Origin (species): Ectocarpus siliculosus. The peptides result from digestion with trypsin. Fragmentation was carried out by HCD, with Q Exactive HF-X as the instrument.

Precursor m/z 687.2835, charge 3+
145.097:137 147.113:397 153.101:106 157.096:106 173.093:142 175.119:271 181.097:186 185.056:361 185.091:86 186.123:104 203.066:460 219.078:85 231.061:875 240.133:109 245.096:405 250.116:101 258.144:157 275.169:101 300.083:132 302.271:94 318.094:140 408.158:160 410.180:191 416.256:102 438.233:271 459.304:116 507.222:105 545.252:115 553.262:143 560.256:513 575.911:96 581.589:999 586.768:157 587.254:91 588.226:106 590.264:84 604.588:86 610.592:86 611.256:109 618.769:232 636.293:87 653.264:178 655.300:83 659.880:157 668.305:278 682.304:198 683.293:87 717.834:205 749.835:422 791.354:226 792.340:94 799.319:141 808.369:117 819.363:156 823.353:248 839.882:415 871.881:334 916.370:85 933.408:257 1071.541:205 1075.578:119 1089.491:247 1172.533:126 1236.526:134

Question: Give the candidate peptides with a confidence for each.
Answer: DDSPM(ox)YVM(ox)GVNHEDYQK (confidence 99%)

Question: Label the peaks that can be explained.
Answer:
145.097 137 ?
147.113 397 y1
153.101 106 ?
157.096 106 internal GV
173.093 142 ?
175.119 271 ?
181.097 186 ?
185.056 361 ?
185.091 86 internal SP
186.123 104 ?
203.066 460 a2
219.078 85 ?
231.061 875 b2
240.133 109 ?
245.096 405 internal PM(ox)
250.116 101 ?
258.144 157 y2-NH3
275.169 101 y2
300.083 132 b3-H2O
302.271 94 ?
318.094 140 b3
408.158 160 internal PM(ox)Y
410.180 191 y6++
416.256 102 ?
438.233 271 y3
459.304 116 ?
507.222 105 ?
545.252 115 y9++
553.262 143 y4
560.256 513 ?
575.911 96 ?
581.589 999 y14+++
586.768 157 y10-CH4SO++
587.254 91 ?
588.226 106 ?
590.264 84 ?
604.588 86 ?
610.592 86 ?
611.256 109 ?
618.769 232 y10++
636.293 87 ?
653.264 178 ?
655.300 83 ?
659.880 157 ?
668.305 278 y11++
682.304 198 y5
683.293 87 ?
717.834 205 y12-CH4SO++
749.835 422 y12++
791.354 226 y13-CH4SO++
792.340 94 ?
799.319 141 ?
808.369 117 ?
819.363 156 y6
823.353 248 y13++
839.882 415 y14-CH4SO++
871.881 334 y14++
916.370 85 y7-NH3
933.408 257 y7
1071.541 205 ?
1075.578 119 ?
1089.491 247 y9
1172.533 126 y10-CH4SO
1236.526 134 y10